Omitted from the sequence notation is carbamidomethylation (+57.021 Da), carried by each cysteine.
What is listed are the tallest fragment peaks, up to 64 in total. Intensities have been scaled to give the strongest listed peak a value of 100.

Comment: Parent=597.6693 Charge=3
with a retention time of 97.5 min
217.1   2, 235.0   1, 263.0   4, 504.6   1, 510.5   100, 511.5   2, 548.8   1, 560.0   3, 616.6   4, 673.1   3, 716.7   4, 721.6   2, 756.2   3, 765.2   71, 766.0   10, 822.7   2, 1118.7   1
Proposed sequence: FDPSILPDYIIELKK
ID confidence: good, 90%
Monoisotopic mass: 1789.9866 Da | Share of listed intensity explained: 87% | Backbone bonds with an ion: 4 of 14 | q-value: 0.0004 | Protein's organism: Mesomycoplasma hyopneumoniae
What each peak is:
mz,ion
1118.7,y9
616.6,y10^2
716.7,y12^2
765.2,y13^2
510.5,y13^3
263.0,b2
235.0,a2

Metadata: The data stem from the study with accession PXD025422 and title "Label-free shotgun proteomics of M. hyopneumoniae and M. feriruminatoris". The study covers Mesomycoplasma hyopneumoniae 232 and Mycoplasma feriruminatoris. Protein cleavage by trypsin. Mass spectrometer LTQ Orbitrap Velos, fragmentation CID. Expect fragment mass errors of up to 0.5 m/z.